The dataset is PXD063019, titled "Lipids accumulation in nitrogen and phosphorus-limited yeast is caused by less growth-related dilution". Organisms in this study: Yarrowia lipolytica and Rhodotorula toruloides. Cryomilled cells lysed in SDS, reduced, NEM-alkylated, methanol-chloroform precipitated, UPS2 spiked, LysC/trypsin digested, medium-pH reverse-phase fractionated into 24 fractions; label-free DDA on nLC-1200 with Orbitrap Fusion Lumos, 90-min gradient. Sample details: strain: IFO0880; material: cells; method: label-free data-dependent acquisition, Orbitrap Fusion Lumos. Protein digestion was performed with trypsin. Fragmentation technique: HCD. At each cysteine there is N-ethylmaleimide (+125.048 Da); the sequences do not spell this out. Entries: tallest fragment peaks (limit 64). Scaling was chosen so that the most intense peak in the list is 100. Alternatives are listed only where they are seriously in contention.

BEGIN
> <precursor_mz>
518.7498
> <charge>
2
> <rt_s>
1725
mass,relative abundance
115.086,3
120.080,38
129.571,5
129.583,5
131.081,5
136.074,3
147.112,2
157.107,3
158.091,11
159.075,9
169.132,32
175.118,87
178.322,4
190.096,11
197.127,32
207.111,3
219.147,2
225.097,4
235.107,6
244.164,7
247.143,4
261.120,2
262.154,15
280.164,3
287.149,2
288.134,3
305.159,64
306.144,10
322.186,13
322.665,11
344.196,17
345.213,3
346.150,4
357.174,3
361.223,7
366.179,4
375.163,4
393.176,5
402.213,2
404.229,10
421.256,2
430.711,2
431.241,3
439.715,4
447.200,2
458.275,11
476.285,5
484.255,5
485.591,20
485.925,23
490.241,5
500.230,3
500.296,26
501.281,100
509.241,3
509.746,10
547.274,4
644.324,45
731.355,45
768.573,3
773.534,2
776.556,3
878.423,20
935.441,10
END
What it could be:
  TGFSPSDTPK (confidence 99%)
Modifications: none | Chemical formula: C45H69N11O17 | Calculated mass: 1035.4873 Da | Precursor error: -2.2 ppm | Neutral mass: 1035.485 Da | Peptide ends: one end was not made by the enzyme | Order taken from the database: S6-D7
Fragment assignments:
mz,ion
120.080,immonium F
131.081,a2
147.112,y1
159.075,b2
244.164,y2
288.134,b3-H2O
306.144,b3
322.665,y6^2+
345.213,y3
357.174,y7-H2O^2+
366.179,y7^2+
375.163,b4-H2O
393.176,b4
430.711,y8-H2O^2+
439.715,y8^2+
509.746,prec-H2O^2+
547.274,y5
644.324,y6
731.355,y7
878.423,y8
935.441,y9